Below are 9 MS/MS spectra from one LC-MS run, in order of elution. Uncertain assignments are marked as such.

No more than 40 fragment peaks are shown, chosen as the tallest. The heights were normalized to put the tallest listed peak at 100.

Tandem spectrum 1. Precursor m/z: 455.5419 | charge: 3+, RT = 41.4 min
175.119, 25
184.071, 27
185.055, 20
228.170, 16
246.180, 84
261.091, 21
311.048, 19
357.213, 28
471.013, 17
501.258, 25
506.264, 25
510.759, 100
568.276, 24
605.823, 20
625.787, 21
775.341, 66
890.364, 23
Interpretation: NDDGTRAEMEVK
Estimated confidence: fairly high, 85%
Close rivals: another sequence or form, very low, 15%
Molecular formula: C53H89N17O23S
Marked peaks:
- 510.759: y_9++
- 246.180: y_2
- 357.213: y_3-H2O
- 506.264: y_4
- 568.276: y_10++
- 625.787: y_11++
- 261.091: EM internal
- 228.170: y_2-H2O

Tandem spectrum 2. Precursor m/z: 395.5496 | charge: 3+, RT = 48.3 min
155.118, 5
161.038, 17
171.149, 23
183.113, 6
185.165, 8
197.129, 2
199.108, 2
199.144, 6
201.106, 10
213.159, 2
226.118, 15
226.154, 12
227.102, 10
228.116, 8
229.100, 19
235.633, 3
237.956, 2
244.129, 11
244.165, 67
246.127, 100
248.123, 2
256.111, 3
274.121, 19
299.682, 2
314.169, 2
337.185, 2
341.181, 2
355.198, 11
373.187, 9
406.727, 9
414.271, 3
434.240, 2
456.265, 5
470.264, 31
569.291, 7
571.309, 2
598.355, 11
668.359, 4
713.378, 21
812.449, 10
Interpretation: C(+57.02)IVVDKPEPK
Estimated confidence: high, 99%
Close rivals: n/a
Molecular formula: C52H89N13O16S
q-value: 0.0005
Peptide ends: one end was not made by the enzyme
Marked peaks:
- 246.127: a_2
- 244.165: y_2
- 470.264: y_4
- 171.149: VV-CO internal
- 713.378: y_6
- 274.121: b_2
- 226.154: y_2-H2O
- 244.129: DK internal
- 598.355: y_5
- 355.198: y_3-H2O
- 227.102: PE internal
- 812.449: b_7
- 406.727: b_7++
- 373.187: b_3
- 185.165: IV-CO internal
- 199.144: VV internal
- 456.265: y_8++
- 235.633: y_4++
- 256.111: b_2-H2O
- 213.159: IV internal
- 199.108: PE-CO internal
- 314.169: VVD internal
- 341.181: DKP internal
- 299.682: y_5++

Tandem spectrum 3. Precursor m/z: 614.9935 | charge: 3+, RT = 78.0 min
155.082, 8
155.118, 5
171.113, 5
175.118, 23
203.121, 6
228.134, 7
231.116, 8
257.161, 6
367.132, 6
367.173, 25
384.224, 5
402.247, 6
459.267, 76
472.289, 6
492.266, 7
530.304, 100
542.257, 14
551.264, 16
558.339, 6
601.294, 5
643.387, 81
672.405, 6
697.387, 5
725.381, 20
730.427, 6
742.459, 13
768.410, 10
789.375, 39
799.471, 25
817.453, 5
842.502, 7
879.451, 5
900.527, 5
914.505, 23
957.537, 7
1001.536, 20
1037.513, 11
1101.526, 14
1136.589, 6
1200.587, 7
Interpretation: VMM(+15.99)RPASPGTGVIAGGAVR
Estimated confidence: medium, 80%
Close rivals: VMMRP(+15.99)ASPGTGVIAGGAVR, very low, 10%; VM(+15.99)MRPASPGTGVIAGGAVR, very low, 5%
The peaks do not settle the modification site.
Marked peaks, taking the likeliest candidate:
- 530.304: y_6
- 643.387: y_7
- 459.267: y_5
- 789.375: b_7
- 799.471: y_9
- 175.118: y_1
- 725.381: b_7-CH4SO
- 551.264: b_11++
- 542.257: b_11-H2O++
- 1101.526: b_11
- 742.459: y_8
- 1037.513: b_11-CH4SO
- 155.082: PG internal
- 231.116: b_2
- 228.134: GAV internal
- 1200.587: b_12
- 957.537: y_11
- 1136.589: b_12-CH4SO
- 203.121: a_2
- 402.247: y_4
- 257.161: y_2-NH3
- 900.527: y_10
- 879.451: b_9-CH4SO
- 171.113: AV internal

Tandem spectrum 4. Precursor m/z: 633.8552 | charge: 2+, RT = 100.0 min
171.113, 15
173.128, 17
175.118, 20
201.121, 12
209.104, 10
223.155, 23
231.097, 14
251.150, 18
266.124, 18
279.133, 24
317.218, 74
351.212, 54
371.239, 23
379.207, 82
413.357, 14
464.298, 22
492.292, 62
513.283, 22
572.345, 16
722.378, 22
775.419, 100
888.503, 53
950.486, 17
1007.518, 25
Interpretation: no confident match

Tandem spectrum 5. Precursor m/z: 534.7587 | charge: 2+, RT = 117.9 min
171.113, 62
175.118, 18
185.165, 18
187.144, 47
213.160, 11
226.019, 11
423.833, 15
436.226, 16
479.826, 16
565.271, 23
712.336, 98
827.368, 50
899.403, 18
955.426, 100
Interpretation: no peptide assigned

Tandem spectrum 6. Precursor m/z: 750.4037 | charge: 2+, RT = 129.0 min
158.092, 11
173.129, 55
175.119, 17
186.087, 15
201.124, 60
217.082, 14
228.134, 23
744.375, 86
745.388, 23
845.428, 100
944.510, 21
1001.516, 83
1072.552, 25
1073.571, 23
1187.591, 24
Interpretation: SLLNAGVTPC(+71.04)GLGAR
Estimated confidence: medium, 70%
Close rivals: another sequence or form, very low, 30%
Marked peaks:
- 845.428: y_8
- 744.375: y_7
- 1001.516: y_10
- 201.124: b_2
- 173.129: a_2
- 1072.552: y_11
- 228.134: LN internal
- 944.510: y_9
- 175.119: y_1
- 186.087: NA internal
- 158.092: y_1-NH3

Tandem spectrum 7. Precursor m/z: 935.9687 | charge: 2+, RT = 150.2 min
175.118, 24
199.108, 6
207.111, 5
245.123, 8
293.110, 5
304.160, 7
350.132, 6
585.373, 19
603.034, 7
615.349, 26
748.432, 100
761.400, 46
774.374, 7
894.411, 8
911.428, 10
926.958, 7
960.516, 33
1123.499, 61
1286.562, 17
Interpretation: FEDLDIRPDYPLLSR, carrying a sodium ion in place of a proton (+21.982 Da) at an undetermined site
Estimated confidence: low, 40%
Close rivals: another sequence or form, low, 60%
Marked peaks:
- 748.432: y_6
- 1123.499: b_9
- 960.516: y_8
- 615.349: y_10++
- 175.118: y_1
- 585.373: y_5
- 1286.562: b_10
- 911.428: b_7
- 245.123: y_2-NH3
- 926.958: precursor-H2O++

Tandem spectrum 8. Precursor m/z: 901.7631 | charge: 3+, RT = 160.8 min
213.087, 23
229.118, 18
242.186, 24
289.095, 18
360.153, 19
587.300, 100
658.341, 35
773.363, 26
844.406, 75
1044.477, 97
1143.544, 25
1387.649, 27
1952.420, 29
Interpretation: none found

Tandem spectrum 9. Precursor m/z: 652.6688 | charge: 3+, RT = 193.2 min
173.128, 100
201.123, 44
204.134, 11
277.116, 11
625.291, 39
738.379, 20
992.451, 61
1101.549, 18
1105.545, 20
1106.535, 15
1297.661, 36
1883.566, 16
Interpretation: SLLDTEPVDLLIGNSYGK plus a sodium ion in place of a proton (+21.982 Da), site not determined
Estimated confidence: low, 40%
Close rivals: another sequence or form, low, 60%
Marked peaks:
- 173.128: a_2
- 992.451: b_9
- 201.123: b_2
- 625.291: y_6
- 1297.661: y_12
- 1105.545: b_10
- 738.379: y_7
- 1101.549: y_10
- 204.134: y_2

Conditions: Experimental condition: organism: Trichodesmium; material: colonies of mixed morphology; setting: open ocean surface, subtropical Atlantic; extract: SDS protein extract, tryptic digest. enzyme=trypsin. Instrument: Q Exactive HF.